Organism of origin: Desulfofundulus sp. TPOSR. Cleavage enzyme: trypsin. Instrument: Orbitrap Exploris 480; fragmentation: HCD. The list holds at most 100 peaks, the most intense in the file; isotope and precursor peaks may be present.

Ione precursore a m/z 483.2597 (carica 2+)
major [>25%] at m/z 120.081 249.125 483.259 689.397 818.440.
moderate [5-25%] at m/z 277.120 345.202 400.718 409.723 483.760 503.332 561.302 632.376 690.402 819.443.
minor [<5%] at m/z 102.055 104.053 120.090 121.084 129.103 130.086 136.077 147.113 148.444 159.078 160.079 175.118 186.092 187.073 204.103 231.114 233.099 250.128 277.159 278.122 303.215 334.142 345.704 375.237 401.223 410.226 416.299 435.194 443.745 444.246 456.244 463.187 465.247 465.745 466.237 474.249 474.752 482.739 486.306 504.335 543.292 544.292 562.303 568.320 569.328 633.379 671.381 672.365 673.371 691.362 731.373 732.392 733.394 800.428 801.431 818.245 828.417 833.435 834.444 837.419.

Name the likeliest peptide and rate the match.
#1 FEGESIRK (99%)

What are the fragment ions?
102.055: E immonium
120.081: F immonium
121.084: F immonium isotope
129.103: y1-H2O
130.086: y1-NH3
147.113: y1
159.078: int(EG-CO)
187.073: int(EG)
249.125: a2
250.128: a2 isotope
277.120: b2
278.122: b2 isotope
303.215: y2
334.142: b3
345.202: y6^2+
345.704: y6^2+ isotope
400.718: y7-H2O^2+
401.223: y7-H2O^2+ isotope
409.723: y7^2+
410.226: y7^2+ isotope
416.299: y3
463.187: b4
474.249: prec-H2O^2+
474.752: prec-H2O^2+ isotope
483.259: prec^2+
483.760: prec^2+ isotope
486.306: y4-NH3
503.332: y4
504.335: y4 isotope
632.376: y5
633.379: y5 isotope
671.381: y6-H2O
672.365: y6-NH3
673.371: y6-NH3 isotope
689.397: y6
690.402: y6 isotope
800.428: y7-H2O
801.431: y7-H2O isotope
818.440: y7
819.443: y7 isotope

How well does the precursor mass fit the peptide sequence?
Since the calculated m/z is 483.2562, the error works out to +7.3 ppm.